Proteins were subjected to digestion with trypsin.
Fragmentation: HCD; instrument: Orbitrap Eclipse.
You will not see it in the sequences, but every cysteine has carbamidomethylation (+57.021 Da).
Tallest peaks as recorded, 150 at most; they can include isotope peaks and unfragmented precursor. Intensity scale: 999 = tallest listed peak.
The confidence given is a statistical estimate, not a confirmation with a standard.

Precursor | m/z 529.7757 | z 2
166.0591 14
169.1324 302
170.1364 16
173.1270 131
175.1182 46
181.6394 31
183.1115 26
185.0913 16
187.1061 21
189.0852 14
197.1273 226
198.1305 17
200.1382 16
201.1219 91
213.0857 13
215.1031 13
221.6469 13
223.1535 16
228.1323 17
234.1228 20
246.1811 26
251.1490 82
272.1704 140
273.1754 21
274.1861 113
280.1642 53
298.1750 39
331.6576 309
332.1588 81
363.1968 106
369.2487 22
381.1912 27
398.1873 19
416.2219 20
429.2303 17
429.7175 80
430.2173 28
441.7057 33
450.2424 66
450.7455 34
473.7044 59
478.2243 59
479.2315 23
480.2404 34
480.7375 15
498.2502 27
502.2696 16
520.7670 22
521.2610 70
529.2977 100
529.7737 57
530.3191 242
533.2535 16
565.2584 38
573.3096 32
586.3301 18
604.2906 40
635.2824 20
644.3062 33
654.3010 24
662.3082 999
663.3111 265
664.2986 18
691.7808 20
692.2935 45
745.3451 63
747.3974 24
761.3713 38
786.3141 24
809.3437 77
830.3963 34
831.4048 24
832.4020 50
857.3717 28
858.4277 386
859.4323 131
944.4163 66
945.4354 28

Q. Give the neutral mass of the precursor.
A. That works out to 1057.537 Da: (m/z − 1.00728) × 2.

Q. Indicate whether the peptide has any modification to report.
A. No, none to report.

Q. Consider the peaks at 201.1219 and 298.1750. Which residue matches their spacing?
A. The observed gap, 97.0531, agrees with the residue mass of proline (P), 97.0528.

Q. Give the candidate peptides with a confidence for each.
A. VTPVPSDSTR 99%

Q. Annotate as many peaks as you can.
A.
169.1324: internal PV-CO
170.1364: internal PV-CO isotope
173.1270: a2
175.1182: y1
183.1115: b2-H2O
185.0913: internal PS
189.0852: internal ST
197.1273: internal PV
198.1305: internal PV isotope
201.1219: b2
280.1642: b3-H2O
298.1750: b3
331.6576: y6++
332.1588: y6++ isotope
363.1968: y3
381.1912: y7++
429.7175: y8++
430.2173: y8++ isotope
478.2243: y4
479.2315: y4 isotope
480.2404: y9++
480.7375: y9++ isotope
520.7670: p-H2O++
521.2610: p-NH3++
529.7737: p++
565.2584: y5
662.3082: y6
663.3111: y6 isotope
761.3713: y7
858.4277: y8
859.4323: y8 isotope

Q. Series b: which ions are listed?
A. b2 and b3.

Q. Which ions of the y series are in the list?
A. y1, y3, y4, y5, y6, y7, y8 and y9.

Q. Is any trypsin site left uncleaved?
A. There are none.

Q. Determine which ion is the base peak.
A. m/z 662.3082 is due to y6, that is, the last 6 residues (PSDSTR), charge 1+.